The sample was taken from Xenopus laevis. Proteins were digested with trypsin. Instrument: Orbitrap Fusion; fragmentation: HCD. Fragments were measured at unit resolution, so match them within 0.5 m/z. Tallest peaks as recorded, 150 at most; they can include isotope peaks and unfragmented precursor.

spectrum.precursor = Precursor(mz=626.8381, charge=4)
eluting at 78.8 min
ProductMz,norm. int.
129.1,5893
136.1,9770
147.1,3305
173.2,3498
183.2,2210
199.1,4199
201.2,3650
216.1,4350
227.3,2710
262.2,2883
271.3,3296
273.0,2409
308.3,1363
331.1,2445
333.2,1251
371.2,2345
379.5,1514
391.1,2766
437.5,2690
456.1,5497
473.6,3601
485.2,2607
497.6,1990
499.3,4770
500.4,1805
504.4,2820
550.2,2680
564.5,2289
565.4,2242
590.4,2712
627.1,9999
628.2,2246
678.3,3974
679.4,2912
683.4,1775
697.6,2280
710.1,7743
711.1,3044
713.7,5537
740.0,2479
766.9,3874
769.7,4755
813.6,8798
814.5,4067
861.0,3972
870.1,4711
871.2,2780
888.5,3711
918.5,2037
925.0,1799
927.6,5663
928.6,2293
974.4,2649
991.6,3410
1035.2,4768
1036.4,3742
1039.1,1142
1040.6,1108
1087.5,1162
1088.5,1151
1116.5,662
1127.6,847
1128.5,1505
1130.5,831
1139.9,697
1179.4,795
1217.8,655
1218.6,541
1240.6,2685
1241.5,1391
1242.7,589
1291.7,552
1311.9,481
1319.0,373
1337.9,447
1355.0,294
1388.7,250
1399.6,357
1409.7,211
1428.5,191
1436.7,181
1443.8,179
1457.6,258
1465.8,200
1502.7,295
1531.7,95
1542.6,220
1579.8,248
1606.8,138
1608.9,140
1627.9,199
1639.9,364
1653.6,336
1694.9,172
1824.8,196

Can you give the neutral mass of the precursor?
With 1.00728 as the proton mass, (m/z − 1.00728) × 4 = 2503.323 Da.

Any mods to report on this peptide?
Negative.

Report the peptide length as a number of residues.
23 amino acid residues.

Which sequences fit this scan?
TNGYSGADISIIVRDALMQPVRK
Est. probability: 0.99

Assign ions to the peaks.
129.1 y1-H2O
136.1 imm. Y
147.1 y1
216.1 b2
262.2 b5 2+
273.0 b3
379.5 y6 2+
499.3 y4
500.4 y4 M+1
713.7 y12 2+
769.7 y13 2+
813.6 y14 2+
870.1 y15 2+
918.5 y16-H2O 2+
927.6 y16 2+
991.6 y18 2+
1035.2 y19 2+
1040.6 y9-NH3
1116.5 y20 2+
1179.4 b22 2+
1291.7 b13

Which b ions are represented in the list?
b2, b3, b5, b13 and b22.

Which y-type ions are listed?
y1, y4, y6, y12, y13, y14, y15, y16, y18, y19 and y20.

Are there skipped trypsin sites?
2 missed, following R14 and R22.